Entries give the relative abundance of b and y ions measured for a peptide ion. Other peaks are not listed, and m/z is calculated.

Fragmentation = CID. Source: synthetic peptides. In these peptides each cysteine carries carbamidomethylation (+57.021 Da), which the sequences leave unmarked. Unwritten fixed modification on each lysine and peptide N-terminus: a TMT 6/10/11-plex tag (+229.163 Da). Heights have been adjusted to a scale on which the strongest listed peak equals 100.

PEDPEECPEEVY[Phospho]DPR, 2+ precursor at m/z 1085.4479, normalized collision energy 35
456.266 8 b(2)
542.721 1 y(8)^2
571.292 87 b(3)
630.228 6 y(4)
668.345 1 b(4)
687.258 1 y(10)^2
729.297 5 y(5)
797.388 8 b(5)
800.305 3 y(12)^2
857.819 3 y(13)^2
858.339 4 y(6)
922.340 4 y(14)^2
926.430 18 b(6)
987.382 20 y(7)
1086.461 1 b(7)
1183.514 2 b(8)
1244.465 6 y(9)
1312.557 10 b(9)
1373.508 1 y(10)
1441.599 9 b(10)
1502.551 5 y(11)
1540.667 5 b(11)
1599.603 58 y(12)
1714.630 3 y(13)
1783.697 3 b(12)
1898.724 100 b(13)
1995.777 2 b(14)

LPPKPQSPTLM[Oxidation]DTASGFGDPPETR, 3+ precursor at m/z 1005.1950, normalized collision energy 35
343.254 3 b(1)
599.315 56 y(5)
603.884 1 b(7)^2
832.994 1 b(11)^2
890.508 7 b(12)^2
894.618 1 b(4)
941.031 1 b(13)^2
947.928 1 y(18)^2
976.550 2 b(14)^2
1208.135 100 b(19)^2
1234.570 2 y(12)
1336.165 12 y(23)^2
1369.709 2 b(22)^2

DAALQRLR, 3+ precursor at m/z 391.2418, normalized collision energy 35
175.119 35 y(1)
222.656 1 y(3)^2
286.685 4 y(4)^2
288.203 19 y(2)
343.227 14 y(5)^2
345.197 100 b(1)
378.746 33 y(6)^2
414.264 62 y(7)^2
416.234 23 b(2)
442.761 59 b(6)^2
444.304 20 y(3)
487.271 74 b(3)
499.303 35 b(7)^2
572.363 7 y(4)
600.355 14 b(4)
728.414 3 b(5)